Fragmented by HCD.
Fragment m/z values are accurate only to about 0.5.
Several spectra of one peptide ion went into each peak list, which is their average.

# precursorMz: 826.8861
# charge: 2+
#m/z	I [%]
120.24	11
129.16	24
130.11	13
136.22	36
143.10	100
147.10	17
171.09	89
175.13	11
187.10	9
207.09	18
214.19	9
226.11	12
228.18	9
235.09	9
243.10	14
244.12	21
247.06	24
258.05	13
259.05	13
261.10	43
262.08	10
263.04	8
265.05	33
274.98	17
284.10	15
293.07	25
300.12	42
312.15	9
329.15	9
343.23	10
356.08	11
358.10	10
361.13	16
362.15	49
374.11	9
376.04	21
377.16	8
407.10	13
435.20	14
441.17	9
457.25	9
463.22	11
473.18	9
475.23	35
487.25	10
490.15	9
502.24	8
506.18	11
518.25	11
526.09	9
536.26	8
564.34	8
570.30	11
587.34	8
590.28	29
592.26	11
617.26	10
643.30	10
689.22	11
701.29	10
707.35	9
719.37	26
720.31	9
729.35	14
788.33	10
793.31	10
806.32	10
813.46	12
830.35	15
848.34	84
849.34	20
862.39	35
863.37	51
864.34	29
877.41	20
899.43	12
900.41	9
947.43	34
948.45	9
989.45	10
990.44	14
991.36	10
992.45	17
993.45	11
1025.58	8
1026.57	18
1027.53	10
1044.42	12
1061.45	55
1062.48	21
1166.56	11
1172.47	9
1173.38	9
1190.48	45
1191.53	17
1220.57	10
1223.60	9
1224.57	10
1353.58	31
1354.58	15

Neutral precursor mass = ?
The calculation (m/z − 1.00728) × 2 returns 1651.758 Da.

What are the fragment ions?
{"147.10": "y1", "261.10": "y2", "362.15": "y3", "475.23": "y4", "590.28": "y5", "719.37": "y6", "848.34": "y7", "947.43": "y8", "1061.45": "y9", "1190.48": "y10", "1353.58": "y11", "171.09": "b2", "300.12": "b3", "463.22": "b4", "592.26": "b5", "243.10": "y2-H2O", "244.12": "y2-NH3", "457.25": "y4-H2O", "701.29": "y6-H2O", "830.35": "y7-H2O", "1044.42": "y9-NH3", "1172.47": "y10-H2O", "689.22": "b6-NH3", "788.33": "b7-NH3", "143.10": "a2", "435.20": "a4", "136.22": "immonium Y", "720.31": "y6 iso1", "849.34": "y7 iso1", "948.45": "y8 iso1", "1062.48": "y9 iso1", "1191.53": "y10 iso1", "1354.58": "y11 iso1"}

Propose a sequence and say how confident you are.
GLEYENVEEDLTNK
Confidence in the match: confident, 99%
Could also be: n/a

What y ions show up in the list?
y1, y2, y3, y4, y5, y6, y7, y8, y9, y10 and y11.

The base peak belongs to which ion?
The peak at m/z 143.10 belongs to a2, i.e. the first 2 residues (GL), charge 1+, minus CO.